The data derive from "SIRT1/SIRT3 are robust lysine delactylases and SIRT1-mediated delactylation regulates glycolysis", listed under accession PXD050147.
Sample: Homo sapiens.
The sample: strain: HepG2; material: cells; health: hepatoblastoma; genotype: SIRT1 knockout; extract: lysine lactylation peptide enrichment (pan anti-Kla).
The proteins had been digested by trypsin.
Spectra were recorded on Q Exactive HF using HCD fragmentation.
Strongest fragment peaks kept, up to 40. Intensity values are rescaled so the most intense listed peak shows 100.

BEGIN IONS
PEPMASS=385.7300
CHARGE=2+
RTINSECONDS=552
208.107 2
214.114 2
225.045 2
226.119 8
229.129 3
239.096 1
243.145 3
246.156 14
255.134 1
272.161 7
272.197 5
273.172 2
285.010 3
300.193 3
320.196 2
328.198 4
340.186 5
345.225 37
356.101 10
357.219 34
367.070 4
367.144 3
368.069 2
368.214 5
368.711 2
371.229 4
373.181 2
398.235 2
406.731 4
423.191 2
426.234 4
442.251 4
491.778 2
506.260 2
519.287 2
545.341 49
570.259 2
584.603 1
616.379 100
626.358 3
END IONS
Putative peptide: GPAK[Lactyl]VAR (prob. 75%); else other (prob. 25%)
Precursor neutral mass: 769.445 Da
Identified fragments:
- 208.11: b3-H2O+
- 226.12: b3+
- 229.13: y2-NH3+
- 246.16: y2+
- 272.16: internal AK[Lactyl]
- 272.20: internal K[Lactyl]V-CO
- 273.17: y4++
- 300.19: internal K[Lactyl]V
- 328.20: y3-NH3+
- 345.23: y3+
- 357.22: y6++
- 371.23: internal AK[Lactyl]V
- 426.23: b4+
- 545.34: y4+
- 616.38: y5+